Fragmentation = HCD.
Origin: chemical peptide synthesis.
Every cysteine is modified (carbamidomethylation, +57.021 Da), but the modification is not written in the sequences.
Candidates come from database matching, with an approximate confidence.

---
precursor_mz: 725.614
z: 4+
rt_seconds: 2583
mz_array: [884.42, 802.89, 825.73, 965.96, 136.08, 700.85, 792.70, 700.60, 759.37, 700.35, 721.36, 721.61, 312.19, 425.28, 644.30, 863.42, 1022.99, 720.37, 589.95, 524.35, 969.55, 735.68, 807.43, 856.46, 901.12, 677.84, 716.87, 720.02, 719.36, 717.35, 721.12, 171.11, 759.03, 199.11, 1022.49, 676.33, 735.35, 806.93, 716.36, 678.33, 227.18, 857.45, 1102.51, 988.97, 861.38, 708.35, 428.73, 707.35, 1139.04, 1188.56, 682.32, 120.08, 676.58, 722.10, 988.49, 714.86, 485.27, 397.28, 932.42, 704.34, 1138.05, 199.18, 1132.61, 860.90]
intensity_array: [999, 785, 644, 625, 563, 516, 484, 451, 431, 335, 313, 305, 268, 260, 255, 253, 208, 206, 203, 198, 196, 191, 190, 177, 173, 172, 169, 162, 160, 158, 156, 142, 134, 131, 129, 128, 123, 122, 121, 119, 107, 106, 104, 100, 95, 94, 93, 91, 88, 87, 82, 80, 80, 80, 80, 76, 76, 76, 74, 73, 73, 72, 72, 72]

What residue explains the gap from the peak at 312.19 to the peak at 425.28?
Observed difference: 113.09. Matching residue: leucine or isoleucine (L/I). Residue mass: 113.08.

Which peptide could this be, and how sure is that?
TPLLVTACLYYSYCNSRHLQQGVR [99%]

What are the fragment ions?
136.08 immonium Y, 171.11 a2, 199.11 b2, 199.18 internal-LL-CO, 227.18 internal-LL, 312.19 b3, 397.28 a4, 425.28 b4, 524.35 b5, 589.95 y14+++, 644.30 y15+++, 677.84 y11++, 700.35 y23++++, 700.60 y23++++ M+1, 700.85 y23++++ M+2, 721.12 precursor-H2O++++, 721.36 precursor-NH3++++, 721.61 precursor-NH3++++ M+1, 735.35 y17+++, 735.68 y17+++ M+1, 759.03 y18+++, 759.37 y12++, 792.70 y19+++, 802.89 y13++, 825.73 y20+++, 856.46 b8, 863.42 y21+++, 884.42 y14++, 901.12 y22+++, 965.96 y15++, 969.55 b9, 1022.49 y16++, 1022.99 b17-H2O++, 1102.51 y17++, 1132.61 b10, 1138.05 y18++, 1188.56 y19++